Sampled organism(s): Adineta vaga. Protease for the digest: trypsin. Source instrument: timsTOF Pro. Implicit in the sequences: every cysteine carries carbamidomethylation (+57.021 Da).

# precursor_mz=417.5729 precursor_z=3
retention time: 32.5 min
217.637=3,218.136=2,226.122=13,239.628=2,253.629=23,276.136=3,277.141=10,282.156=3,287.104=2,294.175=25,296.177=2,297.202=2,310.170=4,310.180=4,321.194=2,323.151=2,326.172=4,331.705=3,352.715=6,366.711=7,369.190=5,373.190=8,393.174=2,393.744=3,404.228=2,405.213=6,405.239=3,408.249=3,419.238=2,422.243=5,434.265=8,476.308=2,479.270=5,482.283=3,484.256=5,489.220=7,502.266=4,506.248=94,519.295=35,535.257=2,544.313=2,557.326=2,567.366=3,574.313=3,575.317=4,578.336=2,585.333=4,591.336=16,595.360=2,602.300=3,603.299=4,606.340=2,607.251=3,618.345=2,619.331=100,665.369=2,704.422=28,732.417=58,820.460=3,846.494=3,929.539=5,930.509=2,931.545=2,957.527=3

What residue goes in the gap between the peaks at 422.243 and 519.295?
gap=97.052; residue=proline (P); residue mass=97.053

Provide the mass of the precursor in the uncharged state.
1249.697 Da = 3 × (m/z − 1.00728).

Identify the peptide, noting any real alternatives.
{"HRPDLIPQFK": 0.99}

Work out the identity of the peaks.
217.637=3 none,218.136=2 none,226.122=13 none,239.628=2 none,253.629=23 b4^2,276.136=3 int(QF),277.141=10 b2-NH3,282.156=3 none,287.104=2 none,294.175=25 none,296.177=2 none,297.202=2 none,310.170=4 b5^2,310.180=4 none,321.194=2 none,323.151=2 none,326.172=4 int(PDL),331.705=3 none,352.715=6 none,366.711=7 b6^2,369.190=5 int(RPD),373.190=8 int(PQF),393.174=2 none,393.744=3 none,404.228=2 y3-H2O,405.213=6 y3-NH3,405.239=3 none,408.249=3 none,419.238=2 none,422.243=5 y3,434.265=8 none,476.308=2 none,479.270=5 b8^2,482.283=3 none,484.256=5 none,489.220=7 b4-NH3,502.266=4 y4-NH3,506.248=94 b4,519.295=35 y4,535.257=2 none,544.313=2 none,557.326=2 y9^2,567.366=3 none,574.313=3 none,575.317=4 none,578.336=2 none,585.333=4 none,591.336=16 a5,595.360=2 none,602.300=3 b5-NH3,603.299=4 none,606.340=2 none,607.251=3 none,618.345=2 none,619.331=100 b5,665.369=2 none,704.422=28 a6,732.417=58 b6,820.460=3 none,846.494=3 none,929.539=5 a8,930.509=2 none,931.545=2 none,957.527=3 b8

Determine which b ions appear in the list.
b4, b5, b6 and b8.

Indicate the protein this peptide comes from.
Spectrin beta chain (EDS130_LOCUS7633, A0A813WL55, Adineta ricciae), residues 240 to 249; the same sequence is also encoded elsewhere (other genes: 11).

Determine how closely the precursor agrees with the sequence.
The expected m/z is 417.5717, making the error +3.0 ppm.

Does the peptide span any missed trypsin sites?
No site was missed.